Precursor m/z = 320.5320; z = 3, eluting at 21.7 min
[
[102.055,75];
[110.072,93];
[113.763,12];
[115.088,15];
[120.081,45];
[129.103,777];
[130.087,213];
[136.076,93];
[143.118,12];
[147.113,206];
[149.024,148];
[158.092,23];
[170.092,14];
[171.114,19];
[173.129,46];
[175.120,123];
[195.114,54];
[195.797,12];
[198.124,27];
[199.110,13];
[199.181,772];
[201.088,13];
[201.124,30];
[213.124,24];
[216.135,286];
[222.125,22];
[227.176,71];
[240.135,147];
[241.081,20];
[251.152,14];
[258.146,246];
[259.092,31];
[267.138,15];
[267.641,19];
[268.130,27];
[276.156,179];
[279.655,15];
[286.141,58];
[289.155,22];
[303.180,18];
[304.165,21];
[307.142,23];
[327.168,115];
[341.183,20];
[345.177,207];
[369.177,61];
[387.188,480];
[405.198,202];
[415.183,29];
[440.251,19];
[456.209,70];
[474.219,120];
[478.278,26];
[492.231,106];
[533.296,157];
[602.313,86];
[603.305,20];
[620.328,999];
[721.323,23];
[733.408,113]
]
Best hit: LLISKEEK (confidence 75%); LLLSKEEK (confidence 25%)
The sequence fits with Ile and with Leu.
Neutral mass: 958.574 Da
Peaks accounted for for the first candidate: immonium E at 102.055; y1-H2O at 129.103; y1-NH3 at 130.087; y1 at 147.113; int IS-CO at 173.129; int SK-H2O at 198.124; a2 at 199.181; int IS at 201.124; int SK at 216.135; b2 at 227.176; int EE-H2O at 241.081; y2-H2O at 258.146; int EE at 259.092; y2 at 276.156; int SKE-H2O at 327.168; int SKE at 345.177; y3-H2O at 387.188; y3 at 405.198; int SKEE at 474.219; y4 at 533.296; y5-H2O at 602.313; y5-NH3 at 603.305; y5 at 620.328; y6 at 733.408

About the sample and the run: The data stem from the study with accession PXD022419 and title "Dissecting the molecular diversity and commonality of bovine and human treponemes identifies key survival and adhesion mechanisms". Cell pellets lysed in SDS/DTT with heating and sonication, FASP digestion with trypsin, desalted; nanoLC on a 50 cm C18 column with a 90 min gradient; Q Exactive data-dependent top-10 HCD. Sample details: material: cell pellet. Proteins were digested with trypsin. Spectra from Q Exactive.